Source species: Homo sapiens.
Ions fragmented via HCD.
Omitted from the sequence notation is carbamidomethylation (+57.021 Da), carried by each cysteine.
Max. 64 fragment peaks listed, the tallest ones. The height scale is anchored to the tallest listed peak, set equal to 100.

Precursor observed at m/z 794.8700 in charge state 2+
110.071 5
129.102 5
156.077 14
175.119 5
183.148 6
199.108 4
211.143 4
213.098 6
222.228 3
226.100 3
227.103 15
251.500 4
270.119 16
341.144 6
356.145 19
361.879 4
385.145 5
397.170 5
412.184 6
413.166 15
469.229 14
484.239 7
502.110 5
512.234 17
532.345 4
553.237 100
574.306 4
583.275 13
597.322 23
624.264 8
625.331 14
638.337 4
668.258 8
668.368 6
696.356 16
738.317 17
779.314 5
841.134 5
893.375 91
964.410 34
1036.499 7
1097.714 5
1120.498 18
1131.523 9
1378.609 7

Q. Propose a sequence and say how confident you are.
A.
#1 LPEEGVAPQDPADGGH (99%)

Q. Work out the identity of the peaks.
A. 156.08 [y1 +H], 213.10 [y2 +G], 270.12 [y3 +G], 385.15 [y4 +D], 553.24 [y6 +PA], 668.26 [y7 +D], 893.38 [y9 +PQ], 964.41 [y10 +A], 1120.50 [y12 +GV], 738.32 [y15^2 +PEE], 211.14 [b2 +LP], 469.23 [b4 +EE], 696.36 [b7 +GVA], 1036.50 [b10 +PQD], 183.15 [a2], 199.11 [internal-PE-CO], 227.10 [internal-PE], 341.14 [internal-PQD], 356.15 [internal-PEE], 412.18 [internal-APQD], 413.17 [internal-PEEG], 512.23 [internal-PEEGV], 583.28 [internal-PEEGVA], 624.26 [internal-PQDPAD], 110.07 [imm H]